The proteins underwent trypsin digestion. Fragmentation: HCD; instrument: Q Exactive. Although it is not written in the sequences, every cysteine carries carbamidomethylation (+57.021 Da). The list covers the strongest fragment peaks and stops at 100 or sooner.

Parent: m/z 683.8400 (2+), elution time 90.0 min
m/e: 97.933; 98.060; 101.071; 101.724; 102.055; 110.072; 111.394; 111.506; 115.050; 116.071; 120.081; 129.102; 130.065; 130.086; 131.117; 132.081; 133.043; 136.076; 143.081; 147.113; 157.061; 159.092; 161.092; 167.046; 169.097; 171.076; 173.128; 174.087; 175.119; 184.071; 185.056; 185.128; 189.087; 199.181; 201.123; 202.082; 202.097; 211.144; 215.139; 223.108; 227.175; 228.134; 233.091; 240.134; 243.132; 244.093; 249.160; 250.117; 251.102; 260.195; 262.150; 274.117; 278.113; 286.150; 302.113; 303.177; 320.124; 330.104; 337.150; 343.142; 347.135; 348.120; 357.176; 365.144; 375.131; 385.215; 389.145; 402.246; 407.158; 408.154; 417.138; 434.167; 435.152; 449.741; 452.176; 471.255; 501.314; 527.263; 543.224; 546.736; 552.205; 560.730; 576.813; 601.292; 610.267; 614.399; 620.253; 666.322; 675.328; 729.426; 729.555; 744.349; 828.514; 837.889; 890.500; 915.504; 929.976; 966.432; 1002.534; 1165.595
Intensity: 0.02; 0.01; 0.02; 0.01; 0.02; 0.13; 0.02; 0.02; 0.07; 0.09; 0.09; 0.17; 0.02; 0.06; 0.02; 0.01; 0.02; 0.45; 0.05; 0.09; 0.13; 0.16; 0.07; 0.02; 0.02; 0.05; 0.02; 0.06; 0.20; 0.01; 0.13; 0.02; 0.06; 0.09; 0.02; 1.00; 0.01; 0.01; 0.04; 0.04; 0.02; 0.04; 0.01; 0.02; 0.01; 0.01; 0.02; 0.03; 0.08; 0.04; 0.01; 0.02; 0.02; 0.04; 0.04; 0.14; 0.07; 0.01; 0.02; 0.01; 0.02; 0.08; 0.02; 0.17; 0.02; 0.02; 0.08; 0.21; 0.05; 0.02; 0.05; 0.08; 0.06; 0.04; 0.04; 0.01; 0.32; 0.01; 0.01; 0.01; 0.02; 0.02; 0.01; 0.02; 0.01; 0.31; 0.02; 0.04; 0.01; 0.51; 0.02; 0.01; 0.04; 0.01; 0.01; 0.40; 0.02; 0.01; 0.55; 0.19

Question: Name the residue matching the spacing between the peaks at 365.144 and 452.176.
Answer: Between the peaks lies a gap of 87.032, matching serine (S), for which the residue mass is 87.032.

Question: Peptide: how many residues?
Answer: It contains 11 residues.

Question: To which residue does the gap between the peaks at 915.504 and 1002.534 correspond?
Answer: Taking the difference yields 87.030, in agreement with serine (S), residue mass 87.032.

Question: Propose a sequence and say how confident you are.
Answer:
  SNYSWDIVVQR	firm, 99%

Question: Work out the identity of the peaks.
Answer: Imm-Q at 101.07, Imm-Y at 136.08, Imm-W at 159.09, a2+ at 174.09, y1+ at 175.12, b2-H2O+ at 184.07, b2-NH3+ at 185.06, b2+ at 202.08, YS-CO internal at 223.11, VQ internal at 228.13, YS-H2O internal at 233.09, NY-CO internal at 250.12, YS internal at 251.10, SW internal at 274.12, NY internal at 278.11, y2-NH3+ at 286.15, WD internal at 302.11, y2+ at 303.18, a3+ at 337.15, b3-H2O+ at 347.14, b3-NH3+ at 348.12, b3+ at 365.14, y3-NH3+ at 385.22, SWD internal at 389.15, y3+ at 402.25, b4-H2O+ at 434.17, b4-NH3+ at 435.15, y7-NH3++ at 449.74, b4+ at 452.18, y4+ at 501.31, YSWD internal at 552.21, y5+ at 614.40, b5-H2O+ at 620.25, precursor-NH3++ at 675.33, y6+ at 729.43, y7+ at 915.50, y8+ at 1002.53, y9+ at 1165.60

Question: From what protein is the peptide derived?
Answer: Eukaryotic translation initiation factor 3 subunit D (v1g235689, A7SMR1), residues 270 to 280.

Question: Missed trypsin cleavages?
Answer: No missed sites.